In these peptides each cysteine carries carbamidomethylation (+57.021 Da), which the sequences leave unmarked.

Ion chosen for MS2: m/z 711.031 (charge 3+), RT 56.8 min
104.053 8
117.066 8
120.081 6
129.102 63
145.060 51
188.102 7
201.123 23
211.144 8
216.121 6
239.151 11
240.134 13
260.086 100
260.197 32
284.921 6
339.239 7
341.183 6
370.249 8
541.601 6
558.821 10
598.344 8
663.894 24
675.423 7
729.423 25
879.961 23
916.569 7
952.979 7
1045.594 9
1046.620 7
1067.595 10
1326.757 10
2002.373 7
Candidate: SGDLGDMEPLKGTTPLMQKI (prob. 90%)
Mods: none
Formula: C91H155N23O31S2
From protein: Isoform 1AC of Catenin delta-1 (CTNND1, O60716-3)
Position in protein: 920-939
Order not fixed by the main ion series: S1-G2, G5-E8, P9-L10, K11-T14, P15-Q18, K19-I20
Fragment assignments: 260.09 (b3) | 145.06 (b2) | 260.20 (y2) | 729.42 (y6) | 663.89 (y12^2) | 879.96 (y16^2) | 1326.76 (y12) | 558.82 (y10^2) | 117.07 (a2) | 211.14 (int(PL)) | 104.05 (imm(M)) | 339.24 (int(PLK))

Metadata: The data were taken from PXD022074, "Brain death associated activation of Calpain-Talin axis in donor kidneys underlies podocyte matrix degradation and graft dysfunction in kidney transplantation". Sampled organism(s): Homo sapiens. The sample: run type: fraction series; material: kidney cortex biopsy, pooled; fraction: gel slice 07. Digestion of the proteins employed trypsin. For these measurements the instrument was Q Exactive HF.